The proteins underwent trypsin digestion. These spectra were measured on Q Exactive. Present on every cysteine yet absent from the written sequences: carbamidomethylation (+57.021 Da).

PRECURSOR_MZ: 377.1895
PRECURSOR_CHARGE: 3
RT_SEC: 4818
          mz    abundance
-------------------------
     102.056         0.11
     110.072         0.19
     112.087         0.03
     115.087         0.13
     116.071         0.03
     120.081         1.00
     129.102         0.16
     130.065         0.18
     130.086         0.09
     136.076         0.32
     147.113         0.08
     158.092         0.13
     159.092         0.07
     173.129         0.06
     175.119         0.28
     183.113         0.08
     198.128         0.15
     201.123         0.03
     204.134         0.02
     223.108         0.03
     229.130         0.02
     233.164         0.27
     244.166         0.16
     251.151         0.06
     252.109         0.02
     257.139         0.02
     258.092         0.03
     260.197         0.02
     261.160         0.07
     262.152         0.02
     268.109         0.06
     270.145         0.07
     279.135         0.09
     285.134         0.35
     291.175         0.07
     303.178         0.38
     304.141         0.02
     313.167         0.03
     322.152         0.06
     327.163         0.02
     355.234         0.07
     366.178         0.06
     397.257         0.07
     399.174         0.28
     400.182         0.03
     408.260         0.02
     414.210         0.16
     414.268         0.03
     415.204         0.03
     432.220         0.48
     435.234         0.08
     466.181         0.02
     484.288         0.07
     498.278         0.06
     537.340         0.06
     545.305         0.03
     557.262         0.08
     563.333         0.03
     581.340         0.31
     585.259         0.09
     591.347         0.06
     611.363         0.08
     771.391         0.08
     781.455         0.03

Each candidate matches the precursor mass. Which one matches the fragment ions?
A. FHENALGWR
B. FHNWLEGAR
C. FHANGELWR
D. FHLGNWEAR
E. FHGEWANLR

B
Matched ions (b and y): 2 for A, 7 for B, 2 for C, 2 for D and 2 for E.

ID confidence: 99%
Interpreted peaks: 175.119 -> y1 +R, 303.178 -> y3 +GA, 432.220 -> y4 +E, 545.305 -> y5 +L, 285.134 -> b2 +FH, 399.174 -> b3 +N, 585.259 -> b4 +W, 158.092 -> y1-NH3, 229.130 -> y2-NH3, 414.210 -> y4-H2O, 257.139 -> a2, 557.262 -> a4, 252.109 -> internal HN, 102.056 -> imm(E), 110.072 -> imm(H), 112.087 -> imm(R-NH3), 120.081 -> imm(F), 159.092 -> imm(W)